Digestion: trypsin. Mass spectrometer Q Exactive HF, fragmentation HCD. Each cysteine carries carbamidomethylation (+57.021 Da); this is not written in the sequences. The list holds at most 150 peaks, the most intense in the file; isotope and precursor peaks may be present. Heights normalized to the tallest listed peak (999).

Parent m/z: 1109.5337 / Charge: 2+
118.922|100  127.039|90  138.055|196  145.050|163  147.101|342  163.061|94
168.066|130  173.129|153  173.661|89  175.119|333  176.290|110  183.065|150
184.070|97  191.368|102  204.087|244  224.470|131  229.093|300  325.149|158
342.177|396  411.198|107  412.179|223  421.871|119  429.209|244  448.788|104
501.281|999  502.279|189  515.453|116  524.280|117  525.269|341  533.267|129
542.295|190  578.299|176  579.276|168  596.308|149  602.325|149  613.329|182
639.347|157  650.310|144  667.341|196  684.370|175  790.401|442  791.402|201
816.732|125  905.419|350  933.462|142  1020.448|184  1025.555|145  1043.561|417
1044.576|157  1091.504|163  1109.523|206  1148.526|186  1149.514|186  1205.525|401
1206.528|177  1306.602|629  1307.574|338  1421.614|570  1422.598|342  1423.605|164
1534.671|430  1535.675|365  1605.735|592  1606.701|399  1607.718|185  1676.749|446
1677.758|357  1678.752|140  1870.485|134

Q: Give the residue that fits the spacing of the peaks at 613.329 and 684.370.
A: The difference is 71.041, which corresponds to alanine (A), residue mass 71.037.

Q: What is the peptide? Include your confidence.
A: SLNNLAALDTGGADDSTTPTQR
ID confidence: 99%
Alternative assignments: none close

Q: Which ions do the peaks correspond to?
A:
a2	173.129
y1	175.119
internal NN	229.093
internal LNN	342.177
b4-H2O	411.198
b4-NH3	412.179
b4	429.209
y4	501.281
y4 isotope	502.279
b5-H2O	524.280
b5-NH3	525.269
b5	542.295
b6-NH3	596.308
y5	602.325
b6	613.329
b7-NH3	667.341
b7	684.370
y7	790.401
y7 isotope	791.402
y8	905.419
y9	1020.448
y10	1091.504
y11	1148.526
y12	1205.525
y12 isotope	1206.528
y13	1306.602
y14	1421.614
y15	1534.671
y15 isotope	1535.675
y16	1605.735
y17	1676.749
y17 isotope	1677.758
y17 2nd isotope	1678.752

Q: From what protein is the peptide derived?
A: 5'-nucleotidase (CHLRE_03g180450v5, A0A2K3DXP6), residues 578 to 599.

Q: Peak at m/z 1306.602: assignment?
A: Assignment for m/z 1306.602: y13, i.e. the last 13 residues (TGGADDSTTPTQR), charge 1+.

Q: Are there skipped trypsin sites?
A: Zero.